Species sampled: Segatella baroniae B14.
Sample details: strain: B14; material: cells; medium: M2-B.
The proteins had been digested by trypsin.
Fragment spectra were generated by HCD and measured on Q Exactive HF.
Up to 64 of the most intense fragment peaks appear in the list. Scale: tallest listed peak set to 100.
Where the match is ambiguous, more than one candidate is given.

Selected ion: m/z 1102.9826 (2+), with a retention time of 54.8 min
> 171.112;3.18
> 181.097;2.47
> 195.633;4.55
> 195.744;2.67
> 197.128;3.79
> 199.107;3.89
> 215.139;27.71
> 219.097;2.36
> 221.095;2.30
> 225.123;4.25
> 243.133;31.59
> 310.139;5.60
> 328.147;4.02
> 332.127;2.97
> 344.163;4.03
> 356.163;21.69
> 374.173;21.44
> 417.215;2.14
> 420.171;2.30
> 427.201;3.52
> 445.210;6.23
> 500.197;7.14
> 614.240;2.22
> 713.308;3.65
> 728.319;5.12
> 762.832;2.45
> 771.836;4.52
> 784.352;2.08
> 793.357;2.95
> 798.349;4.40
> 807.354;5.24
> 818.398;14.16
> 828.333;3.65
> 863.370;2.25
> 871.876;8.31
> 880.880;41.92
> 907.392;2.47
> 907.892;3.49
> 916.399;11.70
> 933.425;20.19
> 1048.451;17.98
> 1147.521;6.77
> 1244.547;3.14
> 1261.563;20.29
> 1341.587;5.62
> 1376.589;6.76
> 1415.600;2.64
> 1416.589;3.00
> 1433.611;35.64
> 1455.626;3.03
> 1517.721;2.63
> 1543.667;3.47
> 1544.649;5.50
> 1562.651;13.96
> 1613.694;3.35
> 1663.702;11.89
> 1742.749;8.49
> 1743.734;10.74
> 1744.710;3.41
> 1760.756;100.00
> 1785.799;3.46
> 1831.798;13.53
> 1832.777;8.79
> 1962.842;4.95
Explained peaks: y(2)+ = 219.097; y(4)+ = 420.171; y(7)+ = 818.398; y(8)+ = 933.425; y(9)+ = 1048.451; y(10)+ = 1147.521; y(11)+ = 1261.563; y(12)+ = 1376.589; y(13)+ = 1433.611; y(14)+ = 1562.651; y(15)+ = 1663.702; y(16)+ = 1760.756; y(16)++ = 880.880; y(17)+ = 1831.798; y(17)++ = 916.399; y(18)+ = 1962.842; b(2)+ = 243.133; b(3)+ = 374.173; b(4)+ = 445.210; b(14)+ = 1543.667; b(16)+ = 1785.799; y(11)-NH3+ = 1244.547; y(13)-H2O+ = 1415.600; y(13)-NH3+ = 1416.589; y(14)-H2O+ = 1544.649; y(16)-H2O+ = 1742.749; y(16)-NH3+ = 1743.734; y(16)-H2O++ = 871.876; y(17)-H2O++ = 907.392; y(17)-NH3++ = 907.892; b(2)-H2O+ = 225.123; b(3)-H2O+ = 356.163; b(4)-H2O+ = 427.201; a(2)+ = 215.139; a(4)+ = 417.215; internal PT-CO = 171.112; internal PT-H2O = 181.097; internal PT = 199.107; internal PTE-H2O = 310.139; internal PTE = 328.147; internal PTEGD = 500.197; internal PTEGDN = 614.240
Candidates:
  EIMAPTEGDNVDDRLENSAE (confidence 99%)
Modified residues: none; Molecular formula: C88H141N25O39S; Monoisotopic mass: 2203.9539 Da; Mass error: -1.5 ppm; Cleavages seen: 15 of 19; Species: Segatella baroniae; Order taken from the database: E1-I2, L15-E16, N17-S18, A19-E20